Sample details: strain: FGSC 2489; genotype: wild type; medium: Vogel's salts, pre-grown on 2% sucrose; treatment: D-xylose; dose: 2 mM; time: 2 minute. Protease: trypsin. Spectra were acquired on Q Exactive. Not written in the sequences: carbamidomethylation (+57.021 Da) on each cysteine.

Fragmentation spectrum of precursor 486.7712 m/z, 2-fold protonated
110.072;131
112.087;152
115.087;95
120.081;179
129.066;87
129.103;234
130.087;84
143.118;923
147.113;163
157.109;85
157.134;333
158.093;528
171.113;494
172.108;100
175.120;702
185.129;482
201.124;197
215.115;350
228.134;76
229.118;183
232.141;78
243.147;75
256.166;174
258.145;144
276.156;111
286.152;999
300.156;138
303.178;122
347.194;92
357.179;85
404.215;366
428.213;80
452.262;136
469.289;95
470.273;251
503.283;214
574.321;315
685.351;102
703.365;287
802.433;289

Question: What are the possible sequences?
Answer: AVVEAVGAEK
Probability correct: 99%
Other possibilities: none found

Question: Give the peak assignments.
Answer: 147.113 y1 | 276.156 y2 | 347.194 y3 | 404.215 y4 | 503.283 y5 | 574.321 y6 | 703.365 y7 | 802.433 y8 | 171.113 b2 | 129.103 y1-H2O | 130.087 y1-NH3 | 258.145 y2-H2O | 685.351 y7-H2O | 143.118 a2 | 228.134 int AVG | 300.156 int VEA | 357.179 int EAVG

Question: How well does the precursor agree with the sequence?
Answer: Calculation gives m/z 486.7717, hence an error of -0.9 ppm.